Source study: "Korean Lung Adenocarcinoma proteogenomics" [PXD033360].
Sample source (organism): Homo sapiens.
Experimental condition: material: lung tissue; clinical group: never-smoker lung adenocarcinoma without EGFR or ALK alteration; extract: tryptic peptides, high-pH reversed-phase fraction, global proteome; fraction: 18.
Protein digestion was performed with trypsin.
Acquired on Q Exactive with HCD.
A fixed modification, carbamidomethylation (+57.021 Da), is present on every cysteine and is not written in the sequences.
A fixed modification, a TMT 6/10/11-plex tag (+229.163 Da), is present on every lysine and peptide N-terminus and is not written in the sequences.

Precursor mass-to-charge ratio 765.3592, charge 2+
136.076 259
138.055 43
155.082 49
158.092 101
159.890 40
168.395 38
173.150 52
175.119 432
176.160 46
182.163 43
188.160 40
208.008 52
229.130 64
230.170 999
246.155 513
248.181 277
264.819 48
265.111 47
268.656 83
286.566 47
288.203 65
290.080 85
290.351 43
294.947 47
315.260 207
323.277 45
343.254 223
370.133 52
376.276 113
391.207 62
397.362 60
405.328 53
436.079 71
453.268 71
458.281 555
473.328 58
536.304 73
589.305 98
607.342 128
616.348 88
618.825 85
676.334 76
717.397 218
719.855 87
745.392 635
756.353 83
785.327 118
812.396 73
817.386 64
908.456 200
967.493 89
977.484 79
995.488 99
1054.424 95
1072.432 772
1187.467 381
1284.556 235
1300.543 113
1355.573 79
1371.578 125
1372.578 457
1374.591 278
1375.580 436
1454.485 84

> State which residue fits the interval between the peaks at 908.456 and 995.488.
The separation is 87.032, consistent with serine (S) at residue mass 87.032.

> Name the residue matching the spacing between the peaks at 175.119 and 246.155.
Difference 71.036, in line with alanine (A) (residue mass 71.037).

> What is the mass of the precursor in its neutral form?
Neutral mass: 1528.704 Da; formula: (m/z − 1.00728) × 2.

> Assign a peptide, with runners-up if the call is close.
{"LDTGEYSCEAR": "99%"}

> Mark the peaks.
{"Imm-Y": 136.076, "y1-NH3": 158.092, "y1": 175.119, "y2-NH3": 229.130, "tag ion": 230.170, "y2": 246.155, "int CE": 290.080, "a1": 315.260, "b1": 343.254, "b2": 458.281, "b4": 616.348, "a5": 717.397, "b5": 745.392, "p-H2O(2+)": 756.353, "y6": 785.327, "b6": 908.456, "a7": 967.493, "b7-H2O": 977.484, "b7": 995.488, "y9-H2O": 1054.424, "y9": 1072.432, "y10": 1187.467, "b9": 1284.556}

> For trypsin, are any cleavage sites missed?
It has none.

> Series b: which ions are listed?
b1, b2, b4, b5, b6, b7 and b9.

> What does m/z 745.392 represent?
m/z 745.392 = b5; the first 5 residues (LDTGE), charge 1+.

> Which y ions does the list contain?
y1, y2, y6, y9 and y10.